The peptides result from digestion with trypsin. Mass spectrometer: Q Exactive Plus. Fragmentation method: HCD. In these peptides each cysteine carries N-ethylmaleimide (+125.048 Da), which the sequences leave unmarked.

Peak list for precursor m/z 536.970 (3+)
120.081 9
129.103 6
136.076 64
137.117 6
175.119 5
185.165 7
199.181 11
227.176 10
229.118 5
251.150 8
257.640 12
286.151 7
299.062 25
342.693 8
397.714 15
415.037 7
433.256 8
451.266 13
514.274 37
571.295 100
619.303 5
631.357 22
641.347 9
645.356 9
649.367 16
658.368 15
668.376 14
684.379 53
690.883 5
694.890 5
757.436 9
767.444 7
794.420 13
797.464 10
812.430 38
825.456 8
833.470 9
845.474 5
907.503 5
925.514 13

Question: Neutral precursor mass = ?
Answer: By the relation M = (m/z − 1.00728) × 3, M is 1607.888 Da.

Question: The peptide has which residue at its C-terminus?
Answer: R (arginine).

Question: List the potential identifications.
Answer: HITVPTYILGPNQR
Match confidence: 99%

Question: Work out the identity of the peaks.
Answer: 136.076: immonium Y | 175.119: y1 | 199.181: internal IL-CO | 227.176: internal IL | 251.150: b2 | 257.640: y4++ | 286.151: y5++ | 342.693: y6++ | 397.714: b7-H2O++ | 433.256: b4-H2O | 451.266: b4 | 514.274: y4 | 571.295: y5 | 631.357: b6-H2O | 649.367: b6 | 684.379: y6 | 794.420: b7-H2O | 797.464: y7 | 812.430: b7 | 907.503: b8-H2O | 925.514: b8

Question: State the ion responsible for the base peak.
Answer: m/z 571.295 is labelled y5, which refers to the last 5 residues (GPNQR), charge 1+.

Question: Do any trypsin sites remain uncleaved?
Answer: No, none.

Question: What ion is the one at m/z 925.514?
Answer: The ion b8 gives the peak at m/z 925.514; it corresponds to the first 8 residues (HITVPTYI), charge 1+.

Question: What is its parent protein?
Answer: CWF19-like protein 1 homolog (CG7741, A1Z8J0), residues 83 to 96 (other genes whose proteins hold it: 1).